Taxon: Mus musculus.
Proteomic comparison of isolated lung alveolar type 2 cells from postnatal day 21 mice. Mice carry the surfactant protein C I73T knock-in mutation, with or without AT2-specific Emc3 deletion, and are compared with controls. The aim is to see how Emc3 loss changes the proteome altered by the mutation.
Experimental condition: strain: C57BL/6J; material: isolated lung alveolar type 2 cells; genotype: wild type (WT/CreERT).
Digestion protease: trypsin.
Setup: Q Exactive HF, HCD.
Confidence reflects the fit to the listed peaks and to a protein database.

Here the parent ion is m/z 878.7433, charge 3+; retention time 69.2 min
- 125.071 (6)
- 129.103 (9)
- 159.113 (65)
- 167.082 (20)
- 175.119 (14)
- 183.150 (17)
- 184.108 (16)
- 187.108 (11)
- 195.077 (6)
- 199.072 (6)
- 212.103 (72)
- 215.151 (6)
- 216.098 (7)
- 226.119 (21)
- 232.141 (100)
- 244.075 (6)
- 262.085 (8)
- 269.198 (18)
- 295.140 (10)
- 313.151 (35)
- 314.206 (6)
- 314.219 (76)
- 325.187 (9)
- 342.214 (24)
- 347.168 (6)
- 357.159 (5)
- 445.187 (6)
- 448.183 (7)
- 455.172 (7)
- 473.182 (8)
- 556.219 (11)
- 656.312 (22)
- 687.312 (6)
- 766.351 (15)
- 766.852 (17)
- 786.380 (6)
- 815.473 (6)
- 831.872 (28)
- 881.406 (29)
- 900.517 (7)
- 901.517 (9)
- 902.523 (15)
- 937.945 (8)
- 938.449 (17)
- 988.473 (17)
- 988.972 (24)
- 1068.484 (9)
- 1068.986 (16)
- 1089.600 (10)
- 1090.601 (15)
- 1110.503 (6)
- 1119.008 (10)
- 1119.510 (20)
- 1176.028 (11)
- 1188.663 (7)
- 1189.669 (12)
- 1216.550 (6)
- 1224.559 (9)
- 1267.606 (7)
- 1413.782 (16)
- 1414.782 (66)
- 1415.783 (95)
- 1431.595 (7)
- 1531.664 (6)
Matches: {"SVPNTC[Carbamidomethyl]TLVMC[Carbamidomethyl]SPTENGLP[Oxidation]GRDGR": "95%"}
Chemical formula: C105H176N34O39S3
Bonds covered: 12 of 23
Organism: Mus musculus
Measured neutral mass: 2633.208 Da
Order taken from the database: S1-V2, C11-R21
Ions assigned:
a2: 159.113
y1: 175.119
b2: 187.108
y2: 232.141
int(PNT-H2O): 295.140
int(PNT): 313.151
int(TLV): 314.206
y3: 347.168
int(PNTC[Carbamidomethyl]): 473.182
y6-NH3: 656.312
int(PNTC[Carbamidomethyl]TL): 687.312
y14++: 766.351
y14++ isotope: 766.852
y15++: 831.872
y16++: 881.406
y17++: 937.945
y17++ isotope: 938.449
y18++: 988.473
y18++ isotope: 988.972
y19++: 1068.484
y19++ isotope: 1068.986
y20-NH3++: 1110.503
y20++: 1119.008
y20++ isotope: 1119.510
y21++: 1176.028
y22++: 1224.559
y12-NH3: 1267.606